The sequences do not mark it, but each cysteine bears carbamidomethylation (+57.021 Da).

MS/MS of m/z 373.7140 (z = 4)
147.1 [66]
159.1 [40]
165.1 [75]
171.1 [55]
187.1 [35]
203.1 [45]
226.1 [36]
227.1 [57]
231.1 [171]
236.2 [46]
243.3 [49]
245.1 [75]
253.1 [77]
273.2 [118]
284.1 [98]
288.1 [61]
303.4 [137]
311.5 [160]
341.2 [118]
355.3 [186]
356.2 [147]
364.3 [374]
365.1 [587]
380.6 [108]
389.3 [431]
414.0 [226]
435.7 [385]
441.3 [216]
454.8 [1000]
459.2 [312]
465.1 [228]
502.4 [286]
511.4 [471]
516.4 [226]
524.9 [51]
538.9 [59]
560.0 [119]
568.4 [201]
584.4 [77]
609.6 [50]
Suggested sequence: VASVNIMNYKPKK [0.99]
Modifications: none; Formula: C67H114N18O18S; Error: -0.7 ppm; Cleavages seen: 7 of 12; Protein: Large ribosomal subunit protein uL23 (rplW, A6QJ90); Position in protein: 50-62; Taxon: Staphylococcus aureus; Neutral mass: 1490.827 Da; Order not shown by the fragments: S3-V4, N8-K12
Labelled peaks: 147.1 = y1+ | 389.3 = y6++ | 454.8 = y7++ | 511.4 = y8++ | 568.4 = y9++ | 441.3 = y11+++ | 465.1 = y12+++ | 171.1 = b2+ | 584.4 = b6+ | 355.3 = y3-NH3+

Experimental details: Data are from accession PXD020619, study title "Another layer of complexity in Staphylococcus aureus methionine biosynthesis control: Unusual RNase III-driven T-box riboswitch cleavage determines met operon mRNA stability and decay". Taxonomy: Staphylococcus aureus subsp. aureus str. Newman. Sample conditions: strain: Newman; material: cells; medium: chemically defined medium without methionine; treatment: methionine addition after methionine deprivation; dose: 10 mM methionine. Enzyme: trypsin. Fragment masses are of low resolution, good to about 0.5 m/z.